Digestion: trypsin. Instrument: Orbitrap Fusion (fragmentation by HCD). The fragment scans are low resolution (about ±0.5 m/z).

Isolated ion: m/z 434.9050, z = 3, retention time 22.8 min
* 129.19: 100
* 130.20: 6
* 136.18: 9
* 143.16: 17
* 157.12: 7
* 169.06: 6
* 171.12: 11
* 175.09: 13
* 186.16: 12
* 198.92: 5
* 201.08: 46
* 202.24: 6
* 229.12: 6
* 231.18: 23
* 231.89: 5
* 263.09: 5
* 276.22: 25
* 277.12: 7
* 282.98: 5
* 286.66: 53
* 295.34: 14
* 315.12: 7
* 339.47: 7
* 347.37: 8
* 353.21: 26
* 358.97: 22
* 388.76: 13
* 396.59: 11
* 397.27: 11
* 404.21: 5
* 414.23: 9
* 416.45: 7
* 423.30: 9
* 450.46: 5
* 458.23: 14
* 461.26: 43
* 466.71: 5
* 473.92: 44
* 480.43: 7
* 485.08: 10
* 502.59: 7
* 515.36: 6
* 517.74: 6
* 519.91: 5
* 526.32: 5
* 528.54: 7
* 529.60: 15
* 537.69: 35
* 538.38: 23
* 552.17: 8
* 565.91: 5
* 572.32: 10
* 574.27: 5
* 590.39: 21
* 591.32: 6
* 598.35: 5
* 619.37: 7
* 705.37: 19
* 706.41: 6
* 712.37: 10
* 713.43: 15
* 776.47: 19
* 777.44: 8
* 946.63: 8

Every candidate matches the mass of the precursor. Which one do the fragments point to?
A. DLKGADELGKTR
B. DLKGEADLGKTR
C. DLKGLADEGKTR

Candidate C, DLKGLADEGKTR.

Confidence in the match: 99%
Matched peaks: y1-H2O (157.12) | y1 (175.09) | a2 (201.08) | b2 (229.12) | y4 2+ (231.18) | y2 (276.22) | y6 2+ (353.21) | y10 3+ (358.97) | y7 2+ (388.76) | y11 3+ (396.59) | b4-NH3 (397.27) | y3 (404.21) | b4 (414.23) | b9 2+ (450.46) | y4 (461.26) | y9 2+ (473.92) | y10 2+ (537.69) | y5-H2O (572.32) | y5 (590.39) | y5 13C (591.32) | b6 (598.35) | y6 (705.37) | y6 13C (706.41) | b7 (713.43) | y7 (776.47) | y7 13C (777.44) | y9 (946.63)